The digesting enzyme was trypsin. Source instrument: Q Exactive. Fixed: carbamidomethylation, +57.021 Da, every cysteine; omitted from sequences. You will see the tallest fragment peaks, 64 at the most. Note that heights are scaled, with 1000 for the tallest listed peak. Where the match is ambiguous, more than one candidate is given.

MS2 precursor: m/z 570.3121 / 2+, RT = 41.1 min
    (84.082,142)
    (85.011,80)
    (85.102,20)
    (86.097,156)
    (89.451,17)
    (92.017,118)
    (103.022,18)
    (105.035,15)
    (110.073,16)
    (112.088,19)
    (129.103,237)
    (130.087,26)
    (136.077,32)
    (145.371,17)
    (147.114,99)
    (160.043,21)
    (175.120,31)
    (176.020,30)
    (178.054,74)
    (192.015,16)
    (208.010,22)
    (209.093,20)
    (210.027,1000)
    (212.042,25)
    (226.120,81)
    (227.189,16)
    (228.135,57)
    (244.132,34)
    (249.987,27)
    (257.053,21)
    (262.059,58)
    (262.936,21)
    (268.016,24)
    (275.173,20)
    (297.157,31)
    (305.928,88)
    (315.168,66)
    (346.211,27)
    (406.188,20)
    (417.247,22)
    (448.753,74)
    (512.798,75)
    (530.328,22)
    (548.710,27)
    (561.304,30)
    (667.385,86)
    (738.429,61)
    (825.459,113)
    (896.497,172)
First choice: DKASAHLAAGAK
Confidence: high, 99%
Monoisotopic mass: 1138.6095 Da
Peak identities:
    (84.082,142) imm(K-NH3)
    (85.011,80) ?
    (85.102,20) ?
    (86.097,156) imm(L/I)
    (89.451,17) ?
    (92.017,118) ?
    (103.022,18) ?
    (105.035,15) ?
    (110.073,16) imm(H)
    (112.088,19) ?
    (129.103,237) y1-H2O+
    (130.087,26) y1-NH3+
    (136.077,32) ?
    (145.371,17) ?
    (147.114,99) y1+
    (160.043,21) ?
    (175.120,31) ?
    (176.020,30) ?
    (178.054,74) ?
    (192.015,16) ?
    (208.010,22) ?
    (209.093,20) ?
    (210.027,1000) ?
    (212.042,25) ?
    (226.120,81) b2-H2O+
    (227.189,16) ?
    (228.135,57) ?
    (244.132,34) b2+
    (249.987,27) ?
    (257.053,21) ?
    (262.059,58) ?
    (262.936,21) ?
    (268.016,24) ?
    (275.173,20) y3+
    (297.157,31) b3-H2O+
    (305.928,88) ?
    (315.168,66) b3+
    (346.211,27) y4+
    (406.188,20) ?
    (417.247,22) y5+
    (448.753,74) y10++
    (512.798,75) y11++
    (530.328,22) y6+
    (548.710,27) ?
    (561.304,30) precursor-H2O++
    (667.385,86) y7+
    (738.429,61) y8+
    (825.459,113) y9+
    (896.497,172) y10+